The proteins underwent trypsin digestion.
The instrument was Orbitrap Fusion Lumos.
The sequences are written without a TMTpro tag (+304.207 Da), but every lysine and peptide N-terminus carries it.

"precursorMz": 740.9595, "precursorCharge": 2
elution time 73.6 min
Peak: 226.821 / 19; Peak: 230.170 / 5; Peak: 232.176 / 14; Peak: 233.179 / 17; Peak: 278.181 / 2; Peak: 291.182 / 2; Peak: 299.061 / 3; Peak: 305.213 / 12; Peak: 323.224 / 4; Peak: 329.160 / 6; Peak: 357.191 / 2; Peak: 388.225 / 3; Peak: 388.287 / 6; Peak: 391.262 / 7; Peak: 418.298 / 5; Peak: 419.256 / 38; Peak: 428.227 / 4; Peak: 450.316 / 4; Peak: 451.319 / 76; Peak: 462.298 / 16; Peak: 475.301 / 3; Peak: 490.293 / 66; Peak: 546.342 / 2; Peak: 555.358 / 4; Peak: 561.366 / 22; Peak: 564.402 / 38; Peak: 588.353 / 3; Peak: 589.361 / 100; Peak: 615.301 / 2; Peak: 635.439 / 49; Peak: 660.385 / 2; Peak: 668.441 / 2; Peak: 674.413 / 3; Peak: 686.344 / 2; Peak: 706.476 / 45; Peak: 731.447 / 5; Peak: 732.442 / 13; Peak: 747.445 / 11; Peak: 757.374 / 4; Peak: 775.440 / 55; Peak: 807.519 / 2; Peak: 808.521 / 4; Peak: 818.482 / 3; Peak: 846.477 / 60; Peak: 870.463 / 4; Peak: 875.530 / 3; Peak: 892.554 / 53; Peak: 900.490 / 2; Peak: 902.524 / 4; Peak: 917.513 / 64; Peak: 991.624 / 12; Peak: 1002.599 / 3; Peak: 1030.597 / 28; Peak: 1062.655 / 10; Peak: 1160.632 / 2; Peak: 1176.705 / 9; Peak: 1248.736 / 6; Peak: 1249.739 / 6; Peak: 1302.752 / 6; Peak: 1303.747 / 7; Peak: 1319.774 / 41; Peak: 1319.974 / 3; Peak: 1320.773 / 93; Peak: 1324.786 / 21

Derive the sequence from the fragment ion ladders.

For the precursor at m/z 740.9595 in charge state 2+, the neutral mass is 1479.904 Da.

y series, reading in from the C-terminus, initial value water plus a proton (19.018):
y1 451.319: +432.301 = K(+304.21)
y2 564.402: +113.083 = L/I
y3 635.439: +71.037 = A
y4 706.476: +71.037 = A
y5 892.554: +186.078 = W
y6 991.624: +99.070 = V
y7 1062.655: +71.031 = A
Difference between MH+ and the last y ion: 418.26 = N with the terminal +304.21

b series, read from the N-terminus, beginning at a proton (1.007):
b1 419.256: +418.249 = N with the terminal +304.21
b2 490.293: +71.037 = A
b3 589.361: +99.068 = V
b4 775.440: +186.079 = W
b5 846.477: +71.037 = A
b6 917.513: +71.036 = A
b7 1030.597: +113.084 = L/I
Step from the final b ion to the whole peptide (MH+ - H2O): 432.30 = K(+304.21)

Peptide match NAVWAAIK; calc. mass 1479.906 Da. Caveat: nothing in these steps tells L from I.

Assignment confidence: 99%
Fragment assignments:
- intact tag, 305.21
- int. WAA, 329.16
- int. AVW, 357.19
- a1, 391.26
- b1, 419.26
- int. AVWA, 428.23
- y1, 451.32
- a2, 462.30
- b2, 490.29
- a3, 561.37
- y2, 564.40
- b3, 589.36
- y3, 635.44
- y4, 706.48
- p-NH3^2, 732.44
- a4, 747.45
- b4, 775.44
- a5, 818.48
- b5, 846.48
- y5-NH3, 875.53
- y5, 892.55
- b6-NH3, 900.49
- b6, 917.51
- y6, 991.62
- a7, 1002.60
- b7, 1030.60
- y7, 1062.66